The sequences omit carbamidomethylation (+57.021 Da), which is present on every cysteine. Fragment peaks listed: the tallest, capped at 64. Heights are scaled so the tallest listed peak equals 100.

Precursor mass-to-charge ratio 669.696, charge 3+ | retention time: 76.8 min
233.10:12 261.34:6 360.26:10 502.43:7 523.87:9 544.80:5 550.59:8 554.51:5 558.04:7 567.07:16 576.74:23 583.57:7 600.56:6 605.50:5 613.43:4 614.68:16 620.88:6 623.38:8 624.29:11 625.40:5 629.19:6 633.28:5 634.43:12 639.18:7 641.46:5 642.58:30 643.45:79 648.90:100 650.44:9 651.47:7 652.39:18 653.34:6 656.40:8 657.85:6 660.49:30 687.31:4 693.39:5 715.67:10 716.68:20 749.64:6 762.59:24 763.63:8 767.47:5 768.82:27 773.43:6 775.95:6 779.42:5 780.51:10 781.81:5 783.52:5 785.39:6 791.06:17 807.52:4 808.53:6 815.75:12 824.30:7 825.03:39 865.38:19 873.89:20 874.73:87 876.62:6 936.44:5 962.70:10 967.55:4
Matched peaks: 502.43: y_4; 762.59: y_6 +IF; 962.70: y_8 +SL; 550.59: y_9^2 +H; 624.29: y_10^2 +F; 652.39: y_11^2 +G; 716.68: y_12^2 +K; 873.89: y_15^2 +VSE; 261.34: b_2 +M[+15.9949]I; 360.26: b_3 +V; 567.07: b_10^2; 623.38: b_11^2 +L; 643.45: y_11-H2O^2; 815.75: y_14-H2O^2; 763.63: y_6+i
Best candidate: M[+15.9949]IVSEKGFHSLIFEVVR
Match confidence: very strong
Mods: oxidation on M1
Molecular formula: C92H147N23O25S
Calculated mass: 2006.0659 Da
Bonds covered: 10 of 16
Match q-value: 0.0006
Organism: Mus musculus
Measured neutral mass: 2006.066 Da
Order not fixed by the main ion series: M1-I2, S4-E5, I12-F13, E14-R17

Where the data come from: The sample was obtained from Mus musculus. Cleavage enzyme: trypsin. The instrument was LTQ Orbitrap Elite, and the fragmentation method was CID. The fragment scans are low resolution (about ±0.5 m/z).